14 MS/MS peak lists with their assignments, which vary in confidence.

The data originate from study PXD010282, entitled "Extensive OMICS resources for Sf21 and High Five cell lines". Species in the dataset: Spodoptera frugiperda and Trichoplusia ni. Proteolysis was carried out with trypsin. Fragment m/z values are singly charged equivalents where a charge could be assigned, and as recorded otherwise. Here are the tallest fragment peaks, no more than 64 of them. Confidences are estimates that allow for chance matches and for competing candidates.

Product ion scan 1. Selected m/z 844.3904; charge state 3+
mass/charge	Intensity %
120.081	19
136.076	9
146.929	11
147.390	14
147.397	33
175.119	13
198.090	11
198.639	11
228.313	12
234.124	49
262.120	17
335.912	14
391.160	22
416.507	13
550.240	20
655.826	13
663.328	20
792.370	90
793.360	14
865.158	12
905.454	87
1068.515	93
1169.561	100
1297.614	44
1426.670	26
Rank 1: unknown

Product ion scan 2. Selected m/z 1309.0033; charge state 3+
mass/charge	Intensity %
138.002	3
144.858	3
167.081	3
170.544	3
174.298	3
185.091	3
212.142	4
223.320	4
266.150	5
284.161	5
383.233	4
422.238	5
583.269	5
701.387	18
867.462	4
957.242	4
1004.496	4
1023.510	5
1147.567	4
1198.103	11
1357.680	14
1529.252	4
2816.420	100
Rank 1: IEPSVVNIQEPPQVPQVEEPTEKPISETEPITDQK, about even, 60%
Interpreted peaks:
167.081 → PS-H2O internal
185.091 → PS internal
266.150 → PSV-H2O internal
284.161 → PSV internal
383.233 → PSVV internal
701.387 → y6
1147.567 → y10
1198.103 → y21^2
1357.680 → y12
2816.420 → y25

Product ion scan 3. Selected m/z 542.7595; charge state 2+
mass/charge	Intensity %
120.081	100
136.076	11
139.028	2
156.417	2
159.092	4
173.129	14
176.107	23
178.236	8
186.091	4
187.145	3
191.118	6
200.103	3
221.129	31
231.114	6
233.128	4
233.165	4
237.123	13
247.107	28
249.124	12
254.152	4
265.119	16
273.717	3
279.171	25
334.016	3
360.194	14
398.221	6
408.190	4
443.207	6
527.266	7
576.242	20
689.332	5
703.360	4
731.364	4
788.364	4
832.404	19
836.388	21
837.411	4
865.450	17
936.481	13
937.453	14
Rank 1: FTFIHEGFS, highly likely, 85%
Interpreted peaks:
120.081 → imm F
221.129 → a2
231.114 → b2-H2O
249.124 → b2
398.221 → FIH internal
527.266 → FIHE internal
576.242 → y5
689.332 → y6
832.404 → b7
836.388 → y7
937.453 → y8

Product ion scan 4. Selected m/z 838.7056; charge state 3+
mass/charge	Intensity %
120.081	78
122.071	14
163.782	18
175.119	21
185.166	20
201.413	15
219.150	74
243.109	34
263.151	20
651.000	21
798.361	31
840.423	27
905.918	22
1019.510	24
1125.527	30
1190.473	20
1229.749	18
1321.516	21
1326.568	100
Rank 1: no peptide assigned

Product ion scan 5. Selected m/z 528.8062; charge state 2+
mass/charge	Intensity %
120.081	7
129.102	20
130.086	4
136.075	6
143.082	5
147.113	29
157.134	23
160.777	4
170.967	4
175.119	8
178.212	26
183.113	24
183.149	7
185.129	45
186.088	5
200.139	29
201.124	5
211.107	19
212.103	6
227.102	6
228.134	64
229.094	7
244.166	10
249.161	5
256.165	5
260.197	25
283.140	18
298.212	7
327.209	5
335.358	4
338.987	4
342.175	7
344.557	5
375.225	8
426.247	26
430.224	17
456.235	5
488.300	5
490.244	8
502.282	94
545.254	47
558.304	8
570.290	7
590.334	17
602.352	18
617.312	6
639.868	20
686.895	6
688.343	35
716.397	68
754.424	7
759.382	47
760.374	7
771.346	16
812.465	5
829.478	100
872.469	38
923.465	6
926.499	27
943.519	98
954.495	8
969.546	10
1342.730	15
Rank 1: ININNIDIK, almost certain, 99%
Interpreted peaks:
129.102 → y1-H2O
130.086 → y1-NH3
147.113 → y1
200.139 → a2
211.107 → b2-NH3
228.134 → b2
229.094 → NN internal
260.197 → y2
342.175 → NIN internal
375.225 → y3
602.352 → y5
716.397 → y6
829.478 → y7
926.499 → y8-NH3
943.519 → y8

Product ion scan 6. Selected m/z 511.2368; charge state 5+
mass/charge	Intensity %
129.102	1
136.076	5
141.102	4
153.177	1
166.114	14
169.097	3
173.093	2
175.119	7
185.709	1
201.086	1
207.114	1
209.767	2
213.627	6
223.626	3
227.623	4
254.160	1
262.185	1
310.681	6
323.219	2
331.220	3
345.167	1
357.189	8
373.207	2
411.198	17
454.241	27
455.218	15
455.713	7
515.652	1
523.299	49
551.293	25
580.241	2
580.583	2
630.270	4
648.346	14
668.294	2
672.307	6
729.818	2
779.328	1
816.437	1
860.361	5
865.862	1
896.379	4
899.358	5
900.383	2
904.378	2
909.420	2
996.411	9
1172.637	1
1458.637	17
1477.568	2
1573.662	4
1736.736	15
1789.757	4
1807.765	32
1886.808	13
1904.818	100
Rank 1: AERPPPPAYDDRYNGYGGEDRR via the M+1 peak, highly likely, 90%
Interpreted peaks:
136.076 → imm Y
166.114 → y2^2
173.093 → a2
175.119 → y1
201.086 → b2
223.626 → y3^2
227.623 → b4^2
331.220 → y2
345.167 → y6^2
357.189 → b3
373.207 → b7^2
454.241 → b4
455.218 → y8^2
523.299 → a5
551.293 → b5
648.346 → b6
672.307 → y6-NH3
816.437 → b8
909.420 → y8
1789.757 → y15-NH3
1886.808 → y16-NH3

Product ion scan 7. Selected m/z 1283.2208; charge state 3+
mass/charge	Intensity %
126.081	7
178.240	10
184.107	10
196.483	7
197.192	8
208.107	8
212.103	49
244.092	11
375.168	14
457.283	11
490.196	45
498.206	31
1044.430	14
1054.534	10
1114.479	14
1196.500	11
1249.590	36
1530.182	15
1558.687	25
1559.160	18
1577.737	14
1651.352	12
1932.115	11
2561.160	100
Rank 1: DQPNYDGPPGMDPEGALDTNWHQVVESFDDM(ox)NLK, about even, 60%
Interpreted peaks:
244.092 → b2
375.168 → PNY internal
490.196 → PNYD internal
1114.479 → y9
1196.500 → y10-NH3
1577.737 → y13
2561.160 → y22

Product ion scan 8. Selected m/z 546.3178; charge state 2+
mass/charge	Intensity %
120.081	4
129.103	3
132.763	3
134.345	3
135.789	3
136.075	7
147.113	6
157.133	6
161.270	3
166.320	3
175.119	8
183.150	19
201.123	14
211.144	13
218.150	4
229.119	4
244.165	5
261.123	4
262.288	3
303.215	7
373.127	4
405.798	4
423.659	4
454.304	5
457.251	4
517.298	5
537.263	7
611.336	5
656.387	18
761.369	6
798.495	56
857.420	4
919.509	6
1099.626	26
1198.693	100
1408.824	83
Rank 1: no peptide assigned

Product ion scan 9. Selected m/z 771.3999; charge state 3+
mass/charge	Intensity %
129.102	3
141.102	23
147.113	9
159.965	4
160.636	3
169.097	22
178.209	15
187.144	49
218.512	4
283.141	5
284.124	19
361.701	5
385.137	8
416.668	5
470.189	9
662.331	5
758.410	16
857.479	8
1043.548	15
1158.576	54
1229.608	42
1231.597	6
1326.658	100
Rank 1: no reliable match

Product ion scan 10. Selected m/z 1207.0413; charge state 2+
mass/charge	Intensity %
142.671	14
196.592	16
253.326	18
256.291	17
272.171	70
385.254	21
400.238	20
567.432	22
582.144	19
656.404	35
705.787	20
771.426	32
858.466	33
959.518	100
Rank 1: unassigned

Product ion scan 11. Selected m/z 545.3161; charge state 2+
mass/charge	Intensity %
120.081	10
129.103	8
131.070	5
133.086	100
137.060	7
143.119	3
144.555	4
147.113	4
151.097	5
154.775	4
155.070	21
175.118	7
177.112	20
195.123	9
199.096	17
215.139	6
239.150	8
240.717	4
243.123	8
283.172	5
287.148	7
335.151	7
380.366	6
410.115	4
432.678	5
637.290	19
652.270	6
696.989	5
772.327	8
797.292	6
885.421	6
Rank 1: not identified

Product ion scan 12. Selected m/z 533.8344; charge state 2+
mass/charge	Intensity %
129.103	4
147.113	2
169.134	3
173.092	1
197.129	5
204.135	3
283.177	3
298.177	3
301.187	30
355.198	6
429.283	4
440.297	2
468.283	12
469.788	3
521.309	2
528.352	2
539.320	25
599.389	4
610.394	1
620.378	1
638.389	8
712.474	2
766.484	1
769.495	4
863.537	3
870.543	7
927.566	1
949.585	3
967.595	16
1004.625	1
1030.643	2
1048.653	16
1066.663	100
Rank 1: no confident match

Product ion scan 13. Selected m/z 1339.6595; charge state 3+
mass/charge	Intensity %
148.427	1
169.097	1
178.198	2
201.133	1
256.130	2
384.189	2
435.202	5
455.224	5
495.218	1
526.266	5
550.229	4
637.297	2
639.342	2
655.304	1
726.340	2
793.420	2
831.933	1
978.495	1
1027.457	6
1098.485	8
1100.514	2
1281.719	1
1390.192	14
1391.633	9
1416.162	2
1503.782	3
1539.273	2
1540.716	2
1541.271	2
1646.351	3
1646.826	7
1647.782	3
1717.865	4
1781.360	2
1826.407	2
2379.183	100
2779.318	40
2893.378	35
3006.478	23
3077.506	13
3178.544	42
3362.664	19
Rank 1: EAPASGAAALTALNPSTDPLVAAQYAPVRDAPPAPDDEMR, highly likely, 90%
Interpreted peaks:
169.097 → AP internal
256.130 → PAS internal
384.189 → PASGA internal
435.202 → y3
455.224 → PASGAA internal
495.218 → b6-H2O
550.229 → y4
637.297 → b8-H2O
655.304 → b8
726.340 → b9
1027.457 → y9
1098.485 → y10
1390.192 → y26^2
1539.273 → y29^2
1717.865 → b19-H2O
1781.360 → y35^2
2379.183 → y22
2779.318 → y26
2893.378 → y27
3006.478 → y28
3077.506 → y29
3178.544 → y30
3362.664 → y32

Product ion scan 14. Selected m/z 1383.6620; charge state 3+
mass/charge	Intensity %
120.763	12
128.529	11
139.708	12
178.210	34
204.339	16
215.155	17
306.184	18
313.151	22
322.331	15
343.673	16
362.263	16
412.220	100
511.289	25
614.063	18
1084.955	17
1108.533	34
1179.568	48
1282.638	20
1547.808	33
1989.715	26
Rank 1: VPSQVVEEQTESDIIFTAETHNM(ox)PTAVAPFSGATTGTGGR, about even, 60%
Interpreted peaks:
313.151 → PSQ internal
412.220 → b4
511.289 → b5
1108.533 → y12
1179.568 → y13
1547.808 → y17